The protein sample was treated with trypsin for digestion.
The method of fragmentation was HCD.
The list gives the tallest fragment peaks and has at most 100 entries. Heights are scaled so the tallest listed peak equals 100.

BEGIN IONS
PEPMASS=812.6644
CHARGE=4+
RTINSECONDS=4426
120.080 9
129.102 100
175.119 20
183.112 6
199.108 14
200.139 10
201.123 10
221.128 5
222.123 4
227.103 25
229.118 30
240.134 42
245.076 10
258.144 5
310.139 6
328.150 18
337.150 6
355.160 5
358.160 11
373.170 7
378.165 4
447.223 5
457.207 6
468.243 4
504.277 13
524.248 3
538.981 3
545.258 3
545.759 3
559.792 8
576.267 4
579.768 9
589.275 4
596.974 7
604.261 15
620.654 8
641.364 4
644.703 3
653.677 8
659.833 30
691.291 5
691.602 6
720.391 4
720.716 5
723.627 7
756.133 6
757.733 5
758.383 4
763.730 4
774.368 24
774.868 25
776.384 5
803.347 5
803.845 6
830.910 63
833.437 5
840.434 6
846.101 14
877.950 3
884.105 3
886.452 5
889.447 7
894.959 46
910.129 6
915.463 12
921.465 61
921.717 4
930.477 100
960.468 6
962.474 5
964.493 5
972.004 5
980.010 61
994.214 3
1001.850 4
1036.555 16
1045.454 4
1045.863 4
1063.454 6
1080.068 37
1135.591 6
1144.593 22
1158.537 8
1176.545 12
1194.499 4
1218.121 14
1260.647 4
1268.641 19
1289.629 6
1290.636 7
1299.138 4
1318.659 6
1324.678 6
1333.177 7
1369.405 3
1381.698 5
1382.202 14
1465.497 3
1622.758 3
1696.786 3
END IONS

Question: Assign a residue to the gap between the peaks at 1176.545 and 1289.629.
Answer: The step is 113.084; leucine or isoleucine (L/I) has residue mass 113.084 and matches it.

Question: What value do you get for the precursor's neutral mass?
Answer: 3246.628 Da, which is the difference m/z − 1.00728 multiplied by 4.

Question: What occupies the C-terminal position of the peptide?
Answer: Arginine [R].

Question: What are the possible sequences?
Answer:
- IDEKPETFESLVAKLNDAERELSEISER: 99%

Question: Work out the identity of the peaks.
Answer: {"120.080": "imm(F)", "175.119": "y1", "199.108": "int. PE-CO", "200.139": "int. AK", "201.123": "a2", "227.103": "int. PE", "229.118": "b2", "240.134": "int. EK-H2O", "245.076": "int. DE", "258.144": "int. EK", "310.139": "int. PET-H2O", "328.150": "int. PET", "355.160": "int. DEK-H2O", "358.160": "b3", "373.170": "int. DEK", "378.165": "int. ETF", "468.243": "b4-H2O", "504.277": "y4", "545.258": "b9++", "545.759": "b9++ 13C", "559.792": "y9++", "579.768": "b10-H2O++", "596.974": "y15+++", "604.261": "int. PETFE", "620.654": "y16+++", "653.677": "y17+++", "659.833": "y11++", "691.291": "int. PETFES", "774.368": "y13++", "774.868": "y13++ 13C", "830.910": "y14++", "833.437": "y7", "846.101": "y22+++", "886.452": "y15-NH3++", "894.959": "y15++", "915.463": "b24+++", "921.465": "y24+++", "930.477": "y16++", "960.468": "b8", "962.474": "y8", "980.010": "y17++", "1036.555": "y18++", "1080.068": "y19++", "1135.591": "y20-H2O++", "1144.593": "y20++", "1158.537": "b10-H2O", "1176.545": "b10", "1218.121": "y21++", "1268.641": "y22++", "1289.629": "b11", "1290.636": "b11 13C", "1318.659": "y11", "1333.177": "y23++", "1381.698": "y24++", "1382.202": "y24++ 13C"}

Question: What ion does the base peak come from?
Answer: The identity of the m/z 930.477 peak is y16++: the last 16 residues (AKLNDAERELSEISER), charge 2+.

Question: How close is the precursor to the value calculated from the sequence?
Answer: theoretical_mz=812.6637; error=+0.9 ppm.